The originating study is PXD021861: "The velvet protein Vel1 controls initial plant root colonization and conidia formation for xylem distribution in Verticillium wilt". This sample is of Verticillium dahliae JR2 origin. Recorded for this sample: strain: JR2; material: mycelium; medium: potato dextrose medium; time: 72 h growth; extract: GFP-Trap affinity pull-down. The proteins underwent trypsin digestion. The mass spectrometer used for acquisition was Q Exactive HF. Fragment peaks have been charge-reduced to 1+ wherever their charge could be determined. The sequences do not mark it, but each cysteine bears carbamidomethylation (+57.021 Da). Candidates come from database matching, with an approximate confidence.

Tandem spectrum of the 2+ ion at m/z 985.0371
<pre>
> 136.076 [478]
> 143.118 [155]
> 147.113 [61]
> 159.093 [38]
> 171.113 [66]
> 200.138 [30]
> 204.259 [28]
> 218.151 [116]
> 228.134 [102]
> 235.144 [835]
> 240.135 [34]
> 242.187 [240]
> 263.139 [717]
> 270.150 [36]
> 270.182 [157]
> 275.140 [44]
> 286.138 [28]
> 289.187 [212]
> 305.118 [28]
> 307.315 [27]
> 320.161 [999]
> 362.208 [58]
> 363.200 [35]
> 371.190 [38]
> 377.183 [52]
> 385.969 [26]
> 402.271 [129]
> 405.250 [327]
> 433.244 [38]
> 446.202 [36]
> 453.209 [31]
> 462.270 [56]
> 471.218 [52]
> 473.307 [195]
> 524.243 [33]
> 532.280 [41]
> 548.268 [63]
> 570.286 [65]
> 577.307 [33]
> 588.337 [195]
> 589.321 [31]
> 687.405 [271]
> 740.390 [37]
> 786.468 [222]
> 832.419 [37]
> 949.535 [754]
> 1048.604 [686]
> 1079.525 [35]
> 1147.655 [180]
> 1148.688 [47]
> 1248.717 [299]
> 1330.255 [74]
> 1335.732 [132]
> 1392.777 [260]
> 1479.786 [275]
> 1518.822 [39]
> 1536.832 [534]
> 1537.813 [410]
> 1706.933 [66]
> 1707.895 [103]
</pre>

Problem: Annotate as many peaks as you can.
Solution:
320.161  b3
235.144  a2
949.535  y9
263.139  b2
1048.604  y10
1536.832  y16
136.076  Y immonium
405.250  a4
1248.717  y12
1479.786  y15
687.405  y7
1392.777  y14
786.468  y8
289.187  y3
473.307  y5
588.337  y6
1147.655  y11
270.182  internal VGI
143.118  internal GI-CO
1335.732  y13
402.271  y4
218.151  y2
228.134  internal GIG
171.113  internal GI
1706.933  y18
147.113  y1
362.208  internal VVY
1518.822  y16-H2O
433.244  b4
371.190  internal DAIA
577.307  b6
200.138  y2-H2O
286.138  internal VDA

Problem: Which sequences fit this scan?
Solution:
* YVGIGSGSTVVYVVDAIAAK (very high)

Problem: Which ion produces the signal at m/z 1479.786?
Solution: m/z 1479.786 = y15; the last 15 residues (SGSTVVYVVDAIAAK), charge 1+.

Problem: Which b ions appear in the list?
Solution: b2, b3, b4 and b6.

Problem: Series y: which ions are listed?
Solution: y1, y2, y3, y4, y5, y6, y7, y8, y9, y10, y11, y12, y13, y14, y15, y16 and y18.

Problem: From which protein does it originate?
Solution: Ribose-5-phosphate isomerase (BJF96_g5394, A0AA45AL15), residues 29 to 48; it is shared, with other genes numbering 1.